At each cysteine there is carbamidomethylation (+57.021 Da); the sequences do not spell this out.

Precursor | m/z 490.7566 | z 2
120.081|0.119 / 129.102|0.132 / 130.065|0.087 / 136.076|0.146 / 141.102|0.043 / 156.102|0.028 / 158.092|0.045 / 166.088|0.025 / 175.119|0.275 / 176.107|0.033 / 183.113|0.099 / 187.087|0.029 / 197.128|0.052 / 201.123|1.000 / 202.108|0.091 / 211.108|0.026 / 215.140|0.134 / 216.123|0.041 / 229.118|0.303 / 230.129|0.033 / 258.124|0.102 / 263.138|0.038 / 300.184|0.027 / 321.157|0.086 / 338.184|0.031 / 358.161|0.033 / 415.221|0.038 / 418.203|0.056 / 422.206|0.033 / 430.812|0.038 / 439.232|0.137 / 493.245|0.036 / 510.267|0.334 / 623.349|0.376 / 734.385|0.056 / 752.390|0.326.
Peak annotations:
136.076 Imm-Y
158.092 y1-17
175.119 y1
201.123 a2
211.108 b2-18
229.118 b2
321.157 y2-17
338.184 y2
358.161 b3
415.221 internal EIAT
422.206 y3-17
439.232 y3
493.245 y4-17
510.267 y4
623.349 y5
734.385 y6-18
752.390 y6
Likeliest peptide: DLEIATYR
Match confidence: 0.50
Lower-ranked matches: DIEIATYR 0.50
Observed mass: 979.499 Da

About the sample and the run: The sample originates from Arabidopsis thaliana. Proteolytic enzyme: trypsin. The instrument in this experiment was Q Exactive HF; ions were fragmented by HCD.